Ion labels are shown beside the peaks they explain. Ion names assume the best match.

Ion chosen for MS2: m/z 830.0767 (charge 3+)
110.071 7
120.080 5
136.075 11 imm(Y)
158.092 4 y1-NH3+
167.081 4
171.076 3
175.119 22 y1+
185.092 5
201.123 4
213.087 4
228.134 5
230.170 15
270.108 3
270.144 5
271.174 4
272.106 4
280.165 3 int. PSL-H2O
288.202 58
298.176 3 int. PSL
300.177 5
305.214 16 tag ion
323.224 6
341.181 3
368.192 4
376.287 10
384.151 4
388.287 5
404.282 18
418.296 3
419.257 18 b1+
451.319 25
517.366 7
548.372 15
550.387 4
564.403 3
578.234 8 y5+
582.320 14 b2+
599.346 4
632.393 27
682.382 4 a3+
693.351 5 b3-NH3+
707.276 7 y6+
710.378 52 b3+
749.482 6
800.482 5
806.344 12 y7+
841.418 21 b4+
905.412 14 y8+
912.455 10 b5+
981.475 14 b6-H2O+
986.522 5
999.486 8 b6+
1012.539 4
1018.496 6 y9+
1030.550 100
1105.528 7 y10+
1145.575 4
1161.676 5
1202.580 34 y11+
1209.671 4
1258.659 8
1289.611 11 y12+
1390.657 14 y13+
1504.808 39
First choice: (+304.21)-NYQMASVTSPSLVVEC(+57.02)GGER (0.99)
Calculated monoisotopic mass: 2487.2058 Da
Protein: Myoferlin (Myof, Q69ZN7)
Position in protein: 1305-1324
Observed mass: 2487.208 Da
Order taken from the database: C16-E19

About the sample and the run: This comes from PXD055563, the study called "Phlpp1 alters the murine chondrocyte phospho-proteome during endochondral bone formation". Species: Mus musculus. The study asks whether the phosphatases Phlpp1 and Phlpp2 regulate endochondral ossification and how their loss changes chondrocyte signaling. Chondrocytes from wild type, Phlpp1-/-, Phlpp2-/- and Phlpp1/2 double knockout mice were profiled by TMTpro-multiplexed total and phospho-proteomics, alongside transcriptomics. Sample conditions: material: chondrocytes; extract: total protein (unenriched); fraction: 01. The digest was prepared with trypsin. For these measurements the instrument was Orbitrap Fusion Lumos.